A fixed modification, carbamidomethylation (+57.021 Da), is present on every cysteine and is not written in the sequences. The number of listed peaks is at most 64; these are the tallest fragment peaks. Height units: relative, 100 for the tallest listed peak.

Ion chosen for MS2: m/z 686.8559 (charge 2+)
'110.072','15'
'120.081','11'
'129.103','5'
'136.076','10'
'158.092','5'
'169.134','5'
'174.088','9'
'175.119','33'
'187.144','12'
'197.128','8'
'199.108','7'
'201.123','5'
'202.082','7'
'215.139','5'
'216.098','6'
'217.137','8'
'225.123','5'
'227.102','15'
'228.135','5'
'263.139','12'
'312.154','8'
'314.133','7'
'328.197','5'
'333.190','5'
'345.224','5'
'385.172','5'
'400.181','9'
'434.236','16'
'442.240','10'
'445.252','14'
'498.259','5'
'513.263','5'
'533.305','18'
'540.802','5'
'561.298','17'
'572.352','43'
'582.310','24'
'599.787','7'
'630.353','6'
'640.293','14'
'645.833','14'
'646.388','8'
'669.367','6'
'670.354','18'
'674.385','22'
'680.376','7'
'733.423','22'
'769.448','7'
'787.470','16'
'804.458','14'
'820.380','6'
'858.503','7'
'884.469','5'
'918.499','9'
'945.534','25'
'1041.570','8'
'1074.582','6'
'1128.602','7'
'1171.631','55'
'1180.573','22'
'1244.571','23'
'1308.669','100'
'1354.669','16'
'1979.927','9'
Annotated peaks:
- 175.119: y1
- 333.190: y3
- 434.236: y4
- 533.305: y5
- 646.388: y6
- 733.423: y7
- 804.458: y8
- 918.499: y9
- 225.123: b2
- 640.293: b6
- 158.092: y1-NH3
- 197.128: a2
Proposed peptide: (pyro)-QLETNASIVTGTR
P(correct): 0.99
PTMs: cyclisation to pyroglutamate on the N-terminus; Molecular formula: C57H97N17O22; Calculated mass: 1371.6994 Da; Intensity explained: 19%; Bonds covered: 9 of 12; Order not shown by the fragments: Q1-L2, E3-T4, G11-T12
Further peaks fit a co-eluting peptide: NSPESAIISAIDR, charge 2, m/z 686.86; its peaks: b2 202.082, y5 561.298, y6 674.385, y7 787.470, y8 858.503, y9 945.534, y10 1074.582, y11 1171.631

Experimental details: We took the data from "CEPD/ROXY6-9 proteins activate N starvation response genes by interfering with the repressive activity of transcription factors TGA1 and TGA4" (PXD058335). Sample species: Arabidopsis thaliana. Experimental condition: strain: Col-0; material: root; treatment: biotin 150 µM, 1 h; extract: streptavidin pull-down of biotinylated proteins. The proteins were cleaved with trypsin. Measured on Q Exactive HF. Charge deconvolution was applied to those fragments whose charge was readable.